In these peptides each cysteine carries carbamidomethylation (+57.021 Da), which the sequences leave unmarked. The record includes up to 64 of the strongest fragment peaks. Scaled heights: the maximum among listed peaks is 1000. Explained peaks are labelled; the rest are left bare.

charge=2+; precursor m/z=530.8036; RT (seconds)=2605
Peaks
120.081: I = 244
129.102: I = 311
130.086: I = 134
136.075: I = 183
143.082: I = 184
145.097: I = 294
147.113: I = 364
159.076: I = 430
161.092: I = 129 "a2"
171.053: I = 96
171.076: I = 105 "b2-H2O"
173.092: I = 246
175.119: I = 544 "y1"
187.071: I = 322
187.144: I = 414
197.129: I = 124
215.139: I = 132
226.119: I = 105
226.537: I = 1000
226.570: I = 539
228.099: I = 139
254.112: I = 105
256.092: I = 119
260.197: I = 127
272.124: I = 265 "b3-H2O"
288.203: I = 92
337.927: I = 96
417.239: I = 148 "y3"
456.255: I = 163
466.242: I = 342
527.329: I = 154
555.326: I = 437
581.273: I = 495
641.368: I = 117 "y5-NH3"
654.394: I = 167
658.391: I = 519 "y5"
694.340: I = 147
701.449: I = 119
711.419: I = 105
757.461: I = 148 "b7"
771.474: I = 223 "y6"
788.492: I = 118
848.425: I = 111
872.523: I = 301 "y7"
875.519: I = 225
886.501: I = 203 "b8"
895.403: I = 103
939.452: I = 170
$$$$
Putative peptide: STTIQLIER
Chance of being right: 0.99
Could also be: none close
PTMs: none | Elemental formula: C45H81N13O16 | Intensity explained: 24% | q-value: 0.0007 | Observed mass: 1059.593 Da

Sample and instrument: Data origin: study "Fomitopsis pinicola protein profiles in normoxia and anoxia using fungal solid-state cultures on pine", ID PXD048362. The specimen is from Fomitopsis pinicola. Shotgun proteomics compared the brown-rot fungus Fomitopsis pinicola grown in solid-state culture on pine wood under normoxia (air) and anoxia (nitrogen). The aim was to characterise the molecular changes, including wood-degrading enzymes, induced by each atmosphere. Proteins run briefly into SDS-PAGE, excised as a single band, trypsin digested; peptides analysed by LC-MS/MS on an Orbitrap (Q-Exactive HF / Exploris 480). For digestion, trypsin was used. Acquired on Orbitrap Exploris 480.